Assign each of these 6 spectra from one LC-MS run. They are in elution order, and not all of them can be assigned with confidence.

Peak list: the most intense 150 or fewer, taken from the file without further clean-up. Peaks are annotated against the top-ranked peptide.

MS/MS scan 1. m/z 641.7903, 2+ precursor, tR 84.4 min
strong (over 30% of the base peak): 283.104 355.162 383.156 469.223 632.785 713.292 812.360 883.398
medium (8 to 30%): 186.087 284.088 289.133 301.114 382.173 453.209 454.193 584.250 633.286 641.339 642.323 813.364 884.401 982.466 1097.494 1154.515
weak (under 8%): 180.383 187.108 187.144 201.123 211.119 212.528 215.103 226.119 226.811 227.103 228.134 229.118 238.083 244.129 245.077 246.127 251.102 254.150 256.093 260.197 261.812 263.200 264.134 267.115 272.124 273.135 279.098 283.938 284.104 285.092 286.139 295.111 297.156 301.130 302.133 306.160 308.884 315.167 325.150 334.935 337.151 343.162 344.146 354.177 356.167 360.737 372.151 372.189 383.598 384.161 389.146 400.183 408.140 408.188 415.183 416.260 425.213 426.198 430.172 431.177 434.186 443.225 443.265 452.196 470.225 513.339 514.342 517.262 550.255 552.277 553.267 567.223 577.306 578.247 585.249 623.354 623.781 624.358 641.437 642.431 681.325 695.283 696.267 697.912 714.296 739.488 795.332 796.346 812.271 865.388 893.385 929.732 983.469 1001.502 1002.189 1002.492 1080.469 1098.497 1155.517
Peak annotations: 186.09 (b2) | 187.11 (int(DV-CO)) | 201.12 (int(VE-CO)) | 215.10 (int(DV)) | 229.12 (int(VE)) | 245.08 (int(ED)) | 251.10 (int(DY-CO)) | 267.12 (int(YM-CO)) | 272.12 (int(GDV)) | 279.10 (int(DY)) | 283.10 (b3-H2O) | 284.09 (b3-NH3) | 285.09 (b3-NH3 M+1) | 286.14 (int(DVA)) | 289.13 (y2-NH3) | 295.11 (int(YM)) | 301.11 (b3) | 306.16 (y2) | 343.16 (int(GDVA)) | 344.15 (int(VED)) | 372.19 (a4) | 382.17 (b4-H2O) | 383.16 (b4-NH3) | 384.16 (b4-NH3 M+1) | 400.18 (b4) | 408.14 (int(EDY)) | 415.18 (int(AVED)) | 452.20 (y3-NH3) | 453.21 (b5-H2O) | 454.19 (b5-NH3) | 469.22 (y3) | 470.23 (y3 M+1) | 552.28 (b6-H2O) | 553.27 (b6-NH3) | 567.22 (y4-NH3) | 584.25 (y4) | 585.25 (y4 M+1) | 632.79 (precursor-H2O 2+) | 633.29 (precursor-H2O 2+ M+1) | 681.33 (b7-H2O) | 695.28 (y5-H2O) | 696.27 (y5-NH3) | 713.29 (y5) | 714.30 (y5 M+1) | 795.33 (y6-NH3) | 796.35 (b8-H2O) | 812.36 (y6) | 813.36 (y6 M+1) | 865.39 (y7-H2O) | 883.40 (y7) | 884.40 (y7 M+1) | 982.47 (y8) | 983.47 (y8 M+1) | 1080.47 (y9-NH3) | 1097.49 (y9) | 1098.50 (y9 M+1) | 1154.52 (y10) | 1155.52 (y10 M+1)
ID: QGDVAVEDYMR
Chance of being right: 99%
PTMs: none
Chemical formula: C53H83N15O20S
Monoisotopic mass: 1281.5660 Da
Explained intensity: 80%
Protein: Glutamate--tRNA ligase (gltX, Q9F724)
Protein's organism: Chlorobaculum tepidum
Neutral mass: 1281.566 Da

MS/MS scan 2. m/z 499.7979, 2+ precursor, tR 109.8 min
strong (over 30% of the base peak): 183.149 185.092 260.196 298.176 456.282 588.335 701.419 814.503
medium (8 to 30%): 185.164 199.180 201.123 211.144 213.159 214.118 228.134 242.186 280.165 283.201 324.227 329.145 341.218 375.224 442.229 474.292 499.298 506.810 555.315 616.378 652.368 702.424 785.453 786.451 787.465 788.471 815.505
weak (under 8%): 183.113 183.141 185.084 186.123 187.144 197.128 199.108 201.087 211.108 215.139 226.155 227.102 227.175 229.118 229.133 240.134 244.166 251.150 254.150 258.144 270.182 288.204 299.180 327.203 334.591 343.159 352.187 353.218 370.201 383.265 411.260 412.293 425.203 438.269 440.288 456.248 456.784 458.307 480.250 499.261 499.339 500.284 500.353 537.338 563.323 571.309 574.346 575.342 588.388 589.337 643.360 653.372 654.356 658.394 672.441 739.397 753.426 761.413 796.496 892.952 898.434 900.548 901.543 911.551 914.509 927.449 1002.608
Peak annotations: 183.15 (int(PL-CO)) | 185.09 (b2) | 186.12 (int(NV-CO)) | 199.18 (int(LI-CO)) | 201.12 (int(DL-CO)) | 211.14 (int(PL)) | 214.12 (int(NV)) | 227.18 (int(LI)) | 228.13 (int(IN)) | 229.12 (int(DL)) | 229.13 (y4-NH3 2+) | 242.19 (y2-H2O) | 260.20 (y2) | 270.18 (a3) | 280.17 (b3-H2O) | 298.18 (b3) | 299.18 (b3 M+1) | 324.23 (int(PLI)) | 327.20 (int(INV)) | 329.15 (int(NVD)) | 341.22 (int(LIN)) | 375.22 (y3) | 383.27 (a4) | 411.26 (b4) | 438.27 (int(PLIN)) | 440.29 (int(LINV)) | 442.23 (int(INVD)) | 456.28 (y8 2+) | 456.78 (y8 2+ M+1) | 474.29 (y4) | 537.34 (int(PLINV)) | 571.31 (y5-NH3) | 588.34 (y5) | 589.34 (y5 M+1) | 652.37 (int(PLINVD)) | 653.37 (int(PLINVD) M+1) | 701.42 (y6) | 702.42 (y6 M+1) | 739.40 (b7) | 796.50 (y7-H2O) | 814.50 (y7) | 815.51 (y7 M+1) | 911.55 (y8)
ID: SPLINVDLK
Chance of being right: 99%
PTMs: none
Chemical formula: C45H79N11O14
Monoisotopic mass: 997.5808 Da
Explained intensity: 71%
Protein: ATP synthase subunit delta (atpH, Q8KGF0)
Protein's organism: Chlorobaculum tepidum
Neutral mass: 997.581 Da

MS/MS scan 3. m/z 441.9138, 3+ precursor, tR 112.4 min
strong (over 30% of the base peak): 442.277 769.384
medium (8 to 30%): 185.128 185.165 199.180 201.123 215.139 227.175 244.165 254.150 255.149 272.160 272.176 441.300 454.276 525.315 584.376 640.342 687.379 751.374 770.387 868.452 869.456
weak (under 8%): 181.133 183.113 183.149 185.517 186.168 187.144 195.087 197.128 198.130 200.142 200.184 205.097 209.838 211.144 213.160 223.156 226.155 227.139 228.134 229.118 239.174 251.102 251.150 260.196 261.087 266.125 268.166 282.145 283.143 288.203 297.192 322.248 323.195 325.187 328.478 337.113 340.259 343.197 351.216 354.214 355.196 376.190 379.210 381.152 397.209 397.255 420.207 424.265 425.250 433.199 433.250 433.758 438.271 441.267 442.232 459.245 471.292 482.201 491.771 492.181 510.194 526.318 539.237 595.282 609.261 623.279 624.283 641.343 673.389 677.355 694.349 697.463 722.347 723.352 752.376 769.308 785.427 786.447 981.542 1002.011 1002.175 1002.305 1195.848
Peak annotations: 185.13 (b2) | 244.17 (a3) | 254.15 (b3-H2O) | 260.20 (y2) | 266.13 (int(AGH)) | 272.16 (b3) | 325.19 (b4-H2O) | 343.20 (b4) | 376.19 (y7-H2O 2+) | 379.21 (int(AGHL)) | 381.15 (int(DAGH)) | 397.26 (y3) | 438.27 (b5-H2O) | 454.28 (y4) | 525.32 (y5) | 526.32 (y5 M+1) | 640.34 (y6) | 641.34 (y6 M+1) | 751.37 (y7-H2O) | 752.38 (y7-H2O M+1) | 769.38 (y7) | 770.39 (y7 M+1) | 868.45 (y8) | 869.46 (y8 M+1) | 981.54 (y9)
ID: ALSALVEDAGHLK
Chance of being right: 99%
PTMs: none
Chemical formula: C58H98N16O19
Monoisotopic mass: 1322.7194 Da
Explained intensity: 36%
Protein: 3-deoxy-D-manno-octulosonic acid transferase (kdtA, Q8KET9)
Protein's organism: Chlorobaculum tepidum
Neutral mass: 1322.720 Da

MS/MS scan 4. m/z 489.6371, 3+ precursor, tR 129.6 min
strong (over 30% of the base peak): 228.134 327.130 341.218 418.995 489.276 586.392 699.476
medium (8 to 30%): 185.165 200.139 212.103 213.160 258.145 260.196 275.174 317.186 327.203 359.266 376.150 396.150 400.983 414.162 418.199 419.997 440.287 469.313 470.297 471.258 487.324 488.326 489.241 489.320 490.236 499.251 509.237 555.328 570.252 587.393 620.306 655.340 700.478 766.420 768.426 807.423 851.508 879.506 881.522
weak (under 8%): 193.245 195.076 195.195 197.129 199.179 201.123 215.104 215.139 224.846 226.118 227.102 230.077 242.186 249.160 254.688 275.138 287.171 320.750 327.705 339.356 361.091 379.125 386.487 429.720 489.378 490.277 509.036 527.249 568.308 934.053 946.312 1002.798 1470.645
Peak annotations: 242.19 (b2) | 260.20 (y2) | 327.13 (int(PND)) | 327.20 (int(VQV)) | 341.22 (int(LVQ)) | 359.27 (y3) | 414.16 (int(PNDS)) | 440.29 (int(LVQV)) | 469.31 (y4-H2O) | 470.30 (y4-NH3) | 487.32 (y4) | 488.33 (y4 M+1) | 527.25 (int(PNDSI)) | 568.31 (b5) | 586.39 (y5) | 587.39 (y5 M+1) | 655.34 (b6) | 699.48 (y6) | 700.48 (y6 M+1) | 768.43 (b7)
ID: LKPNDSILVQVIK
Chance of being right: 99%
PTMs: none
Chemical formula: C67H119N17O19
Monoisotopic mass: 1465.8868 Da
Explained intensity: 39%
Protein: Ribonuclease G (cafA, Q8KAA6)
Protein's organism: Chlorobaculum tepidum
Neutral mass: 1465.889 Da

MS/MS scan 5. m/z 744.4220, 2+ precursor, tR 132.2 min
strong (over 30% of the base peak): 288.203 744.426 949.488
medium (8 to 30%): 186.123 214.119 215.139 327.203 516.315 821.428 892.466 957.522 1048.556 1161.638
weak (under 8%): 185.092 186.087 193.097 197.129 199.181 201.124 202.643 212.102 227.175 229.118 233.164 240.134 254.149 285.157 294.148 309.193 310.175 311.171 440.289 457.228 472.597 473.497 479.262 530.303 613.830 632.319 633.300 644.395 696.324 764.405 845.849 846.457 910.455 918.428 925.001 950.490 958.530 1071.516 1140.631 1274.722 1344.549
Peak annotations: 186.09 (int(GAG)) | 186.12 (a2) | 199.18 (int(LL-CO)) | 214.12 (b2) | 227.18 (int(LL)) | 285.16 (int(VGAG)) | 309.19 (b3-H2O) | 310.18 (b3-NH3) | 327.20 (b3) | 440.29 (b4) | 744.43 (precursor 2+) | 764.41 (y8) | 821.43 (y9) | 892.47 (y10) | 949.49 (y11) | 950.49 (y11 M+1) | 1048.56 (y12) | 1161.64 (y13) | 1274.72 (y14)
ID: NVLLVGAGGFAGSVAR
Chance of being right: 90%
PTMs: none
Chemical formula: C66H110N20O19
Monoisotopic mass: 1486.8256 Da
Explained intensity: 62%
Protein: Fluoride-specific ion channel FluC (fluC, Q8KAQ4)
Protein's organism: Chlorobaculum tepidum
Neutral mass: 1486.829 Da

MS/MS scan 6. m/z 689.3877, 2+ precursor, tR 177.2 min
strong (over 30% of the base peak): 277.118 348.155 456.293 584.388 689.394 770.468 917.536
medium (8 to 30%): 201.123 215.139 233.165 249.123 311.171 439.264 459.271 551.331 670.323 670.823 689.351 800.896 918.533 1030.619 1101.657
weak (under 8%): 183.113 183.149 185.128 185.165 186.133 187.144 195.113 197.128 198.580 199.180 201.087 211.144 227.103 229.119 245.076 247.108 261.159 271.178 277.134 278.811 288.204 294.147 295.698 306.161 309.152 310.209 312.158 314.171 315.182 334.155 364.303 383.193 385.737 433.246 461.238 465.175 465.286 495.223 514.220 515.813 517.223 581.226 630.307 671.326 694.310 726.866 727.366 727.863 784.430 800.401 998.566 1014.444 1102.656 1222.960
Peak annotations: 201.09 (b2) | 314.17 (b3) | 385.74 (y7 2+) | 459.27 (y8 2+) | 461.24 (b4) | 770.47 (y7) | 917.54 (y8) | 918.53 (y8 M+1)
ID: AELFFVADPLKK
Chance of being right: 35%
Alternative assignments: another sequence or form 65%
Neutral mass: 1376.761 Da

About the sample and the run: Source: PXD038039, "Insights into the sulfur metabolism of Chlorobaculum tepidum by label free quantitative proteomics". The sample derives from Chlorobaculum tepidum TLS. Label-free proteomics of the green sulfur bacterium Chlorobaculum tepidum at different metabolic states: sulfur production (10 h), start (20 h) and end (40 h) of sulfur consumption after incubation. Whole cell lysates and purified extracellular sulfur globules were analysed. Experimental condition: material: whole cell lysate; time: 40 hours post incubation. The proteins were cleaved with trypsin. Tandem mass spectra were obtained by HCD.